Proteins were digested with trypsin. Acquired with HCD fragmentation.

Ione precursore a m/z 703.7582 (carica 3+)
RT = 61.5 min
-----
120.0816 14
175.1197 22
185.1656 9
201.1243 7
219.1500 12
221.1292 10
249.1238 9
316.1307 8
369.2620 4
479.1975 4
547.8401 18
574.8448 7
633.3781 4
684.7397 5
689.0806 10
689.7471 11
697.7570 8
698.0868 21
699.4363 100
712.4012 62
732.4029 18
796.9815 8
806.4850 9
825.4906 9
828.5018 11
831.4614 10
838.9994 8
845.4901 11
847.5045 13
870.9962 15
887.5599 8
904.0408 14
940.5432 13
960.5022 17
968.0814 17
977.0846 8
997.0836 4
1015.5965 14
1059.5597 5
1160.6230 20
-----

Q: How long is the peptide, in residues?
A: The peptide is 18 residues long.

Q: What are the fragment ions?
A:
- y1+, 175.1197
- y6+, 732.4029
- y7+, 845.4901
- y9+, 1015.5965
- y12++, 699.4363
- y14++, 806.4850
- b3+, 369.2620
- b6+, 712.4012
- b7+, 825.4906
- b9++, 547.8401
- b14++, 796.9815
- b15++, 847.5045
- b16++, 904.0408
- b17++, 968.0814
- y16-NH3++, 940.5432
- y17-NH3++, 997.0836
- b10-NH3++, 574.8448
- b15-NH3++, 838.9994
- a2+, 185.1656
- precursor-H2O+++, 697.7570
- precursor-NH3+++, 698.0868
- internal IS, 201.1243

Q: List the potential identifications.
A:
- VLREVDLLRAVISQTLQR, 99%

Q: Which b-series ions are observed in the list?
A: b3, b6, b7, b9, b14, b15, b16 and b17.

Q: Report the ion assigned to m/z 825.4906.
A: The signal at m/z 825.4906 is annotated b7+: the first 7 residues (VLREVDL), charge 1+.